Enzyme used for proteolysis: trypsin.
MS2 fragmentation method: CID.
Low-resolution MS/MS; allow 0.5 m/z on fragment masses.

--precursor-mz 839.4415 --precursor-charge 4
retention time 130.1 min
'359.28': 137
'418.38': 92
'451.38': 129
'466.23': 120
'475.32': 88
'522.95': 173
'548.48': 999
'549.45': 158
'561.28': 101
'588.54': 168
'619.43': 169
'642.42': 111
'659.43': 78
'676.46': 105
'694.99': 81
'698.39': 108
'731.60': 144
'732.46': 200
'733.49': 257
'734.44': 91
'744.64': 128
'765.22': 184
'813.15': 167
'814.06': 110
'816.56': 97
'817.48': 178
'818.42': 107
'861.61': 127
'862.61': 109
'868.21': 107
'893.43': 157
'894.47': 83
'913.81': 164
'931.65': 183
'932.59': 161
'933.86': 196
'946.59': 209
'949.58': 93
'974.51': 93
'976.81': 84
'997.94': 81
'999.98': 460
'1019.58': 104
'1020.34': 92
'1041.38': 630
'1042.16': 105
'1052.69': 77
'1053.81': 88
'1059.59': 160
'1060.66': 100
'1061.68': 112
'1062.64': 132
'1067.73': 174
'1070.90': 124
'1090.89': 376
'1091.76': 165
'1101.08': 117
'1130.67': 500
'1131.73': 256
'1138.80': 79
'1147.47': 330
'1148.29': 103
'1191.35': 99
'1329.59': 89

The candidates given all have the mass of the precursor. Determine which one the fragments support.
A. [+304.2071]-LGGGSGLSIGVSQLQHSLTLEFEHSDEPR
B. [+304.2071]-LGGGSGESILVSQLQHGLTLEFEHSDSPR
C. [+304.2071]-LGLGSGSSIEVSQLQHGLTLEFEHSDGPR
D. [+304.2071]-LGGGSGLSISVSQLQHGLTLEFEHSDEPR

B.

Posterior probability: 0.99
Explained peaks: y3 (359.28); b1 (418.38); b2 (475.32); y5 (561.28); b5 (676.46); y6 (698.39); b6 (733.49); b6 isotope (734.44); y20^3 (765.22); y14^2 (813.15); b8 (949.58); y8 (974.51); y17^2 (997.94); b26^3 (999.98); b18^2 (1019.58); y18^2 (1041.38); b9 (1062.64); y19^2 (1090.89); y20^2 (1147.47); b21^2 (1191.35); b23^2 (1329.59)